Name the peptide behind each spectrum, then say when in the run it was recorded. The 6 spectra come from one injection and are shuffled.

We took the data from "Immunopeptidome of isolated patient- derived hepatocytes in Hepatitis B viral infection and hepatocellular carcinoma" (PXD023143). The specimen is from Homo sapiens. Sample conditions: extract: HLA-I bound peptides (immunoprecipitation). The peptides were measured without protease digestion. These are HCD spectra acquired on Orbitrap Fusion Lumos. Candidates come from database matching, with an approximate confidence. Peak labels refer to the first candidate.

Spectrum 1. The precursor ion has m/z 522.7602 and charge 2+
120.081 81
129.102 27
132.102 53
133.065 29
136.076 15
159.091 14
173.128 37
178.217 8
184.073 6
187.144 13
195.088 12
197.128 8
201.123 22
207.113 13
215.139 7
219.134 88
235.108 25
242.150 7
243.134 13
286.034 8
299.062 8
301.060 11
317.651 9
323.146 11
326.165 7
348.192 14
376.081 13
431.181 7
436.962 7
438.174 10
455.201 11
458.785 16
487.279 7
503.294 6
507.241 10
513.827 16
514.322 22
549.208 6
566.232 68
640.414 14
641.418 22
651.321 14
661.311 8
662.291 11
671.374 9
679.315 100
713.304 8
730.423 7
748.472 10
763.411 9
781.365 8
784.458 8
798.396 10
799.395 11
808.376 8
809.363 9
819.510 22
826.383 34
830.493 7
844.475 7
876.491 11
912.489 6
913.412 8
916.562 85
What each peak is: b6 (679.315); y2 (219.134); F immonium (120.081); b5 (566.232); y1 (132.102); b7 (826.383); int(FS) (235.108); y2-H2O (201.123); a6 (651.321); y3-H2O (348.192); int(FS-CO) (207.113); b2 (195.088); b6-NH3 (662.291); b3 (323.146); b4 (438.174); b7-NH3 (809.363); b6-H2O (661.311); b8 (913.412); b7-H2O (808.376); int(QI) (242.150); b5-NH3 (549.208)
Plausible peptides:
1. GHQDQIFSL (prob. 99%)
Eluted at 66.8 min

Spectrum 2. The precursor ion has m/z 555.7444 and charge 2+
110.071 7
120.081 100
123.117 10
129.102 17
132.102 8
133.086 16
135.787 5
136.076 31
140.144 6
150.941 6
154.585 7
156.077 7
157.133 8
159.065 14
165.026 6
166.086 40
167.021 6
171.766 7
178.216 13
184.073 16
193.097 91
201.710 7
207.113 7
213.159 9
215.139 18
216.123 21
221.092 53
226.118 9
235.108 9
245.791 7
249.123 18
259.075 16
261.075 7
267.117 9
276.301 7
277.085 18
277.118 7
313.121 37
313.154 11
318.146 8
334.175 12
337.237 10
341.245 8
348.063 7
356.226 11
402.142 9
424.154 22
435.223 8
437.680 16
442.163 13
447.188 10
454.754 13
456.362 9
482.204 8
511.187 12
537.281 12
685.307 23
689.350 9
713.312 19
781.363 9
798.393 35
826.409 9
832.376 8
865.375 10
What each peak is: F immonium (120.081); a2 (193.097); b2 (221.092); y1 (166.086); y2 (313.121); Y immonium (136.076); y3-H2O (424.154); y6-CH4SO (713.312); y2-CH4SO (249.123); int(LT) (215.139); int(EM(ox)) (277.085); int(EM(ox)-H2O) (259.075); y3 (442.163); b3 (334.175); int(SFEM(ox)) (511.187); int(SF) (235.108); b4 (435.223); int(SF-CO) (207.113); int(FE) (277.118)
Plausible peptides:
1. GYLTSFEM(ox)F (prob. 99%)
Eluted at 83.8 min

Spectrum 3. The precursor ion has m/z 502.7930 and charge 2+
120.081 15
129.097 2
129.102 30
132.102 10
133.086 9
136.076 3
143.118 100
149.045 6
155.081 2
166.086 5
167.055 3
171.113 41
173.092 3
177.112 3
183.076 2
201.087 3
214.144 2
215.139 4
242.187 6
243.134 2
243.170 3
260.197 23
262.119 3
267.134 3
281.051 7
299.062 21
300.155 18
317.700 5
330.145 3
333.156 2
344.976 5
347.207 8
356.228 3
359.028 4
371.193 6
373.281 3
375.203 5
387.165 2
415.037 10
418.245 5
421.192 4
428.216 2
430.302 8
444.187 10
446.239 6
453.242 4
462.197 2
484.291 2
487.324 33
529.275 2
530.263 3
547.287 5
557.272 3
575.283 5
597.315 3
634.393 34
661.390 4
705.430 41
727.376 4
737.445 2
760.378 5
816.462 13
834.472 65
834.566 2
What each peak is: a2 (143.118); y8 (834.472); y7 (705.430); b2 (171.113); y6 (634.393); y5 (487.324); y2 (260.197); b3 (300.155); F immonium (120.081); y8-H2O (816.462); y1 (132.102); y4 (430.302); b4 (371.193); y2-H2O (242.187); y6^2 (317.700); a6 (547.287); b6 (575.283); int(FGGL) (375.203); b8-H2O (727.376); int(LE-CO) (215.139); int(FGG) (262.119); int(EA) (201.087); y3 (373.281); int(GGLK) (356.228); int(EA-CO) (173.092); b6-H2O (557.272); y2-NH3 (243.170); int(AFGG) (333.156); int(EA-H2O) (183.076); int(LE) (243.134)
Plausible peptides:
1. GLEAFGGLKL (prob. 99%)
Eluted at 78.7 min

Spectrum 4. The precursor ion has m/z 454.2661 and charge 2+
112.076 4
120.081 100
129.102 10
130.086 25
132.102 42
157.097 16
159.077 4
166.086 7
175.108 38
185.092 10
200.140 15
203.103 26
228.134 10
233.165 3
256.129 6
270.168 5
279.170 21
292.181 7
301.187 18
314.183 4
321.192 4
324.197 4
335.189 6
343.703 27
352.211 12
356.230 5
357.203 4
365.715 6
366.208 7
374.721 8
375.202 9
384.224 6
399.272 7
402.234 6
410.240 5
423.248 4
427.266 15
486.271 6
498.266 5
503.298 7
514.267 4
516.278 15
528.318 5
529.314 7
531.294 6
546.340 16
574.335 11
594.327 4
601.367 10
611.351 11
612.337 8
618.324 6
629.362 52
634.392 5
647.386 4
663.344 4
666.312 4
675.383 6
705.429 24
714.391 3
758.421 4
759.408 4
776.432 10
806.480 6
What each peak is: F immonium (120.081); b6 (629.362); y1 (132.102); a2 (175.108); b2 (203.103); y6 (705.429); y2 (279.170); int(TAK) (301.187); b5 (516.278); int(AKNL) (427.266); int(AK) (200.140); b6-H2O (611.351); b7 (776.432); b2-H2O (185.092); a6 (601.367); int(NL) (228.134); int(NLF) (375.202); b6-NH3 (612.337); int(KNLF) (503.298); b4-H2O (384.224); b3-H2O (256.129); y7 (806.480); b4 (402.234); y5 (634.392); b5-H2O (498.266); int(KNL) (356.230); int(AKN) (314.183); b7-NH3 (759.408); b7-H2O (758.421)
Plausible peptides:
1. TTAKNLFL (prob. 99%)
Eluted at 60.8 min

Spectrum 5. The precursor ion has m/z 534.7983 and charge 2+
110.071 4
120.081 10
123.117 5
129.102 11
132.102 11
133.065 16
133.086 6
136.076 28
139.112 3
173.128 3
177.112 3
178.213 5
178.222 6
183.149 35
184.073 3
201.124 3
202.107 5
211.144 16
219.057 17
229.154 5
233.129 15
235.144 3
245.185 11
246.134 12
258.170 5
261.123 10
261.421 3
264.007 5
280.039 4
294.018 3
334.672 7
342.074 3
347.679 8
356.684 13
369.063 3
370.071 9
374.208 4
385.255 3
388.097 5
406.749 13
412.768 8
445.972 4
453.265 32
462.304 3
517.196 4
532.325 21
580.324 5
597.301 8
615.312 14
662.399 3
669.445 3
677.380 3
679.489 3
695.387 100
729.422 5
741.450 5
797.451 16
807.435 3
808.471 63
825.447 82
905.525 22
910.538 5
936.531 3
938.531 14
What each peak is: y5 (695.387); y6 (808.471); y7^2 (453.265); Y immonium (136.076); y7 (905.525); y4 (532.325); y2-H2O (211.144); a2 (233.129); y1 (132.102); b2 (261.123); F immonium (120.081); int(IYFR) (580.324); y2 (229.154); b3 (374.208); y3 (385.255); int(PIYFR) (677.380)
Plausible peptides:
1. YPIYFRPL (prob. 99%)
Eluted at 75.8 min

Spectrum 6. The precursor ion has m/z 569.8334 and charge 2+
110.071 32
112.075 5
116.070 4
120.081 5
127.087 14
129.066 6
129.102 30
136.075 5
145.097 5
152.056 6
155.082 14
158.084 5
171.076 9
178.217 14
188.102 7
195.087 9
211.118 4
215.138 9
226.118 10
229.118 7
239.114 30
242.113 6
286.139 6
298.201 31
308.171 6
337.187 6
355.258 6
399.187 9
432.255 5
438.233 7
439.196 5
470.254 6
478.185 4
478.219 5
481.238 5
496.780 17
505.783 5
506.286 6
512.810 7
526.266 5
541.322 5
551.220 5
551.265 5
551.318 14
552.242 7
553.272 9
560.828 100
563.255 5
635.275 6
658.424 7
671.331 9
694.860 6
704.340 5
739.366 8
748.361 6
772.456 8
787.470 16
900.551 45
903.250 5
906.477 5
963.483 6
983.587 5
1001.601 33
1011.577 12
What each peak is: precursor-H2O^2 (560.828); y7 (900.551); y8 (1001.601); H immonium (110.071); y1-H2O (129.102); b2 (239.114); b8^2 (496.780); y6 (787.470); int(TI) (215.138); y5 (658.424); y3 (432.255); b4 (481.238); y8-H2O (983.587); a2 (211.118)
Plausible peptides:
1. HTIEILREK (prob. 99%)
Eluted at 36.2 min